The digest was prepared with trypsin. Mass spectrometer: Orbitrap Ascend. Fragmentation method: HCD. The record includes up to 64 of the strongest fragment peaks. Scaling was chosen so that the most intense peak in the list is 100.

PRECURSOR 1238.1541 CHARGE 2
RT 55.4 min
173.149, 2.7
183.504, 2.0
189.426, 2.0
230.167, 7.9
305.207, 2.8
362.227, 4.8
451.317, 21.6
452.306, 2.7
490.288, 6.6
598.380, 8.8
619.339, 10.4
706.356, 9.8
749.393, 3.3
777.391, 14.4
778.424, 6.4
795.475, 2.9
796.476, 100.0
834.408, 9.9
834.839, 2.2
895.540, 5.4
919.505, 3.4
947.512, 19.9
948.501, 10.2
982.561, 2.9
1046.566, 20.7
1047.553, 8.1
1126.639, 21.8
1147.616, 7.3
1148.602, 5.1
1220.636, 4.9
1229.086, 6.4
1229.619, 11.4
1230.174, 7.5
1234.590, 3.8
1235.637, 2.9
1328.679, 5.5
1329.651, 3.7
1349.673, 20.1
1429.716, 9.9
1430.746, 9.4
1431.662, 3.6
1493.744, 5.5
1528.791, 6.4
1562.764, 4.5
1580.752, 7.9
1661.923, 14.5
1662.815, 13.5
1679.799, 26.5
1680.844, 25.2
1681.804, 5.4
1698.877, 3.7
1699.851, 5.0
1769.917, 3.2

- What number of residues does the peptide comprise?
  19 residues.

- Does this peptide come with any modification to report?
  Yes. The peptide carries the following: a TMTpro tag on the N-terminus and a TMTpro tag on K19.

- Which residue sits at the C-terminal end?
  That is lysine (K).

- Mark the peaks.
  b1 = 362.227, y1 = 451.317, b2 = 490.288, y2 = 598.380, b3 = 619.339, b4 = 706.356, b5 = 777.391, y4 = 796.476, b6 = 834.408, y5 = 895.540, a7 = 919.505, b7 = 947.512, y6 = 982.561, b8 = 1046.566, y8 = 1126.639, b9 = 1147.616, precursor-17(2+) = 1229.619, y10 = 1328.679, b11 = 1349.673, y11 = 1429.716, b13 = 1493.744, y12 = 1528.791, b14-18 = 1562.764, b14 = 1580.752, b15-17 = 1662.815, b15 = 1679.799, y14 = 1698.877, y15 = 1769.917

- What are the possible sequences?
  - (tmtpro)-GQESAGIVTSDGSSVPTFK(tmtpro)	99%

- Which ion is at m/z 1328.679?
  Assignment for m/z 1328.679: y10, i.e. the last 10 residues (SDGSSVPTFK), charge 1+.

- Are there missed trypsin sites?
  None.

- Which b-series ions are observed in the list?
  b1, b2, b3, b4, b5, b6, b7, b8, b9, b11, b13, b14 and b15.